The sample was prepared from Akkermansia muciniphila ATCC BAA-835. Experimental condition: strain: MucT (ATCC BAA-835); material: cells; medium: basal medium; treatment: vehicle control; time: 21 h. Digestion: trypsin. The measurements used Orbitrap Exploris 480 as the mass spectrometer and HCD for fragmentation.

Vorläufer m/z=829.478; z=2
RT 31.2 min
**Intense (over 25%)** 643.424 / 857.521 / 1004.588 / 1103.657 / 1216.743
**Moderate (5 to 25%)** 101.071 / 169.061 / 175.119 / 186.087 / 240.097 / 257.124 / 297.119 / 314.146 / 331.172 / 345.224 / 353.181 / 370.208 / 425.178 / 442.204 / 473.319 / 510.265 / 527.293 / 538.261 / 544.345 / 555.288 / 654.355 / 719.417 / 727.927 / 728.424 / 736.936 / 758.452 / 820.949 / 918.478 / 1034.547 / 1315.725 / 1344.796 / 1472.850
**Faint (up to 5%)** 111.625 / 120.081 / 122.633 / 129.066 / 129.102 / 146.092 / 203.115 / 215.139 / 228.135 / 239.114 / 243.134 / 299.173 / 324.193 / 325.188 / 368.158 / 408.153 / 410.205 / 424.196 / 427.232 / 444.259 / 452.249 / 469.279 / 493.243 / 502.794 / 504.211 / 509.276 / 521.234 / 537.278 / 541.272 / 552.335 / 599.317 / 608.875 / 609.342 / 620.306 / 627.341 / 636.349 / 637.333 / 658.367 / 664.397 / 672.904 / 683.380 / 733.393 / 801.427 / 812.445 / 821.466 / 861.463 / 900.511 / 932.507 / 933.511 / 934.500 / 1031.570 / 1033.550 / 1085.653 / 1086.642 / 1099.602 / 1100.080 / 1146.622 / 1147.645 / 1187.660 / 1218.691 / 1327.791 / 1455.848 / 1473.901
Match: GQQQIVFVDGLKGLR
P(correct): 90%
Modified residues: none
Elemental formula: C74H124N22O21
Explained intensity: 71%
Bond coverage: 11 of 14
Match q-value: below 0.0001
Source protein: Sulfatase (Amuc_0451, B2UNH7)
Observed mass: 1656.941 Da
Order not fixed by the main ion series: G1-Q2, G10-L11, G13-L14
Assignments:
imm Q 101.07
imm F 120.08
b2-NH3 169.06
y1 175.12
b2 186.09
internal QQ 257.12
b3-NH3 297.12
b3 314.15
y3 345.22
internal QQI 370.21
b4-H2O 424.20
b4-NH3 425.18
b4 442.20
internal QQIV 469.28
y4 473.32
y9^2+ 502.79
a5 527.29
b5-H2O 537.28
b5-NH3 538.26
y10^2+ 552.34
b5 555.29
y11^2+ 608.88
b6-H2O 636.35
b6-NH3 637.33
y6 643.42
b6 654.36
y12^2+ 672.90
y13-H2O^2+ 727.93
y13-NH3^2+ 728.42
y13^2+ 736.94
y7 758.45
b7 801.43
y8 857.52
y9 1004.59
y10-H2O 1085.65
y10 1103.66
y11 1216.74
y12 1344.80
y13 1472.85
Likely also present: INNPALTAQVMVASAR, 2+, precursor 828.45. Ions: b2 228.14, b5 510.27, y8 861.46, y10 1033.55, y11 1146.62